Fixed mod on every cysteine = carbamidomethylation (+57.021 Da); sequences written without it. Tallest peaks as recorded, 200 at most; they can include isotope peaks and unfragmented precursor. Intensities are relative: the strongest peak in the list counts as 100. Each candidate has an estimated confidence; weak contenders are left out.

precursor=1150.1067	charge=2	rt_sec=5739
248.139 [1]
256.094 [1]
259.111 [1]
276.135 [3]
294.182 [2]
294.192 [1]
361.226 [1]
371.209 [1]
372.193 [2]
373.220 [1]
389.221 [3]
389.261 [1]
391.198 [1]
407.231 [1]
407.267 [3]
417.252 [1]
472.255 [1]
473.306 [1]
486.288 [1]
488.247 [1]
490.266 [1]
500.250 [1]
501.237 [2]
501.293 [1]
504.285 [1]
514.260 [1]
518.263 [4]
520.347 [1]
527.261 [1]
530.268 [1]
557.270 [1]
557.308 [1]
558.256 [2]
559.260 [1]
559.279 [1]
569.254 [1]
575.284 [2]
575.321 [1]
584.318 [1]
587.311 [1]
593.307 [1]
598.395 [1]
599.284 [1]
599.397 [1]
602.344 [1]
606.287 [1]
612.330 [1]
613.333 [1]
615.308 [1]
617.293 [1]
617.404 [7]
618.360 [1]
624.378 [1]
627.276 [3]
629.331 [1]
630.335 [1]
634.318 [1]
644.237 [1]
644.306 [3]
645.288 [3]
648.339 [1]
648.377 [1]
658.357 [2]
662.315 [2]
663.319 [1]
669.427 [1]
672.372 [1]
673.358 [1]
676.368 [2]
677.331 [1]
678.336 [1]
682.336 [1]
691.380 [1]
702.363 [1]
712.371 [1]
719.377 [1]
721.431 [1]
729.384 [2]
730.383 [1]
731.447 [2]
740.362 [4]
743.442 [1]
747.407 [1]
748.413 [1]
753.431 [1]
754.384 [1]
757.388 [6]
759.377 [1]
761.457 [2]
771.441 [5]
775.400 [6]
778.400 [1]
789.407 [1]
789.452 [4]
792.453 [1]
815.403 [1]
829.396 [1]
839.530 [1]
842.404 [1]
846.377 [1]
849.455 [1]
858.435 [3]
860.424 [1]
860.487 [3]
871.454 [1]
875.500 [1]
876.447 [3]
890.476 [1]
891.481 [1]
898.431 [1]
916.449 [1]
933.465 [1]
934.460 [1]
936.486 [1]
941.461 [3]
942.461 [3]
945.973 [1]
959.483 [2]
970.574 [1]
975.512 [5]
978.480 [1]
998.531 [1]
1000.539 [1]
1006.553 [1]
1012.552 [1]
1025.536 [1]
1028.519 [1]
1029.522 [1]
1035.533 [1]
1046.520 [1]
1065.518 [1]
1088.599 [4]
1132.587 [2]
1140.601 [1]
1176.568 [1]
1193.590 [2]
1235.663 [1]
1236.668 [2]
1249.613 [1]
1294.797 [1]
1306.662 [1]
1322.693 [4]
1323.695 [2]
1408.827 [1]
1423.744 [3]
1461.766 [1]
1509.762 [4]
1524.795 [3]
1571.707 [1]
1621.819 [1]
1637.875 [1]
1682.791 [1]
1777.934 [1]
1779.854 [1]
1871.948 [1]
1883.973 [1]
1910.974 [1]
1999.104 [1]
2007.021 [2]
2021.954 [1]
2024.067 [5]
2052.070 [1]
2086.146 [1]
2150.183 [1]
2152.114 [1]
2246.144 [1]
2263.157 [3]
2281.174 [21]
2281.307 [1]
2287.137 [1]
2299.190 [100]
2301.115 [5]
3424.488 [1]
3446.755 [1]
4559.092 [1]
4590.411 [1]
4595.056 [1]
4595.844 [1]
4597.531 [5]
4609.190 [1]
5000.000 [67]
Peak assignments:
294.18,y2+ +FK
407.27,y3+ +L
520.35,y4+ +L
617.40,y5+ +P
731.45,y6+ +N
860.49,y7+ +E
975.51,y8+ +D
1088.60,y9+ +L
1235.66,y10+ +F
1322.69,y11+ +S
1423.74,y12+ +T
712.37,y12++
1524.80,y13+ +T
1637.88,y14+ +I
1910.97,y17+ +EGS
2024.07,y18+ +L
276.14,b2+ +QF
389.22,b3+ +L
518.26,b4+ +E
575.28,b5+ +G
662.32,b6+ +S
775.40,b7+ +I
876.45,b8+ +T
1682.79,b15+
1779.85,b16+ +P
754.38,y13-NH3++
2007.02,y18-NH3+
259.11,b2-NH3+
371.21,b3-H2O+
372.19,b3-NH3+
500.25,b4-H2O+
501.24,b4-NH3+
557.27,b5-H2O+
558.26,b5-NH3+
644.31,b6-H2O+
645.29,b6-NH3+
757.39,b7-H2O+
858.44,b8-H2O+
959.48,b9-H2O+
1046.52,b10-H2O+
1193.59,b11-H2O+
1306.66,b12-H2O+
248.14,a2+
361.23,a3+
490.27,a4+
634.32,a6+
747.41,a7+
2299.19,parent+
559.26,b5-NH3+ iso1
663.32,b6+ iso1
748.41,a7+ iso1
1323.70,y11+ iso1
Peptide call: QFLEGSITTSFLDENPLLFK
How sure: 50%
Alternatives: QFLEGSITTSFLDENPILFK (50%)
Neutral mass: 2298.199 Da
Probable co-eluting peptide: FVGLSATLPNYEDVATFLNVK, 2+, precursor 1149.61. Ions: b4+ 417.25, y4+ 473.31, b5+ 504.29, b6+ 575.32, b7+ 676.37, b8+ 789.45, y9+ 1006.55, y13+ 1509.76, y19+ 2052.07

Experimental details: Species: Adineta vaga. Experimental condition: material: whole animal soluble protein extract. Digestion enzyme: trypsin. For these measurements the instrument was timsTOF Pro.